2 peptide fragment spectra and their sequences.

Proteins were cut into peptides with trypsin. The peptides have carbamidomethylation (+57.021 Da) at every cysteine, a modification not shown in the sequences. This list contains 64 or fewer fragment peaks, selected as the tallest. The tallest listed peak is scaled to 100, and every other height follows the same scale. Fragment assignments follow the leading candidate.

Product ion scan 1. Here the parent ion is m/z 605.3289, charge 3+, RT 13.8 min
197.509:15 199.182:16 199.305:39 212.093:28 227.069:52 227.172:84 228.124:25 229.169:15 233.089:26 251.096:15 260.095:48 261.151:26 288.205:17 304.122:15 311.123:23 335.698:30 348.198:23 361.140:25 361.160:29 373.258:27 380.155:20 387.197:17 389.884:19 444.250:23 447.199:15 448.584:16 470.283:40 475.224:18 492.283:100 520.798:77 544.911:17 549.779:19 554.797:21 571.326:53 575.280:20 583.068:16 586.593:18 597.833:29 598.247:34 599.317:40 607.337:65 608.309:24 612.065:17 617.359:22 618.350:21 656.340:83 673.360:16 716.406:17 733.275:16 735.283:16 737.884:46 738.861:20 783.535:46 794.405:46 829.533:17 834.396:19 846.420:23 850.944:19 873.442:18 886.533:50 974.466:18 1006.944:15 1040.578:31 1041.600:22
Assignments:
| m/z | ion |
|---|---|
| 387.197 | y3 |
| 549.779 | y10²⁺ |
| 599.317 | y11²⁺ |
| 656.340 | y12²⁺ |
| 794.405 | y14²⁺ |
| 850.944 | y15²⁺ |
| 227.172 | b2 |
| 617.359 | b5 |
| 199.182 | a2 |
ID: LLIYNVNSRPSGIPDR
How sure: 90%

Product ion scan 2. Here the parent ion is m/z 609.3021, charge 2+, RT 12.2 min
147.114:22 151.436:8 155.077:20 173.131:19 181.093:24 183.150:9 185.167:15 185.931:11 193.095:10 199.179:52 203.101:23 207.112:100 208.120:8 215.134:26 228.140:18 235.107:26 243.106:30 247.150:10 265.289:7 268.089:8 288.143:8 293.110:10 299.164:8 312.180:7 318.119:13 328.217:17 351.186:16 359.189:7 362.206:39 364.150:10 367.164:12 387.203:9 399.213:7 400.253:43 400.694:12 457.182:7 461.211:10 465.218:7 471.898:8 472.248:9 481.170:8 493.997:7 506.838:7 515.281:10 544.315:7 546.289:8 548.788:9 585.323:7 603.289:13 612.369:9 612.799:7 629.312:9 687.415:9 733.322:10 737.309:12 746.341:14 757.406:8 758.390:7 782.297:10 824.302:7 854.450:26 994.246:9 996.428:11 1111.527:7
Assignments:
| m/z | ion |
|---|---|
| 147.114 | y1 |
| 400.253 | y4 |
| 515.281 | y5 |
| 757.406 | y7 |
| 854.450 | y8 |
| 235.107 | b2 |
| 364.150 | b3 |
| 461.211 | b4 |
| 207.112 | a2 |
ID: AYEPLEDPGVK
How sure: 99%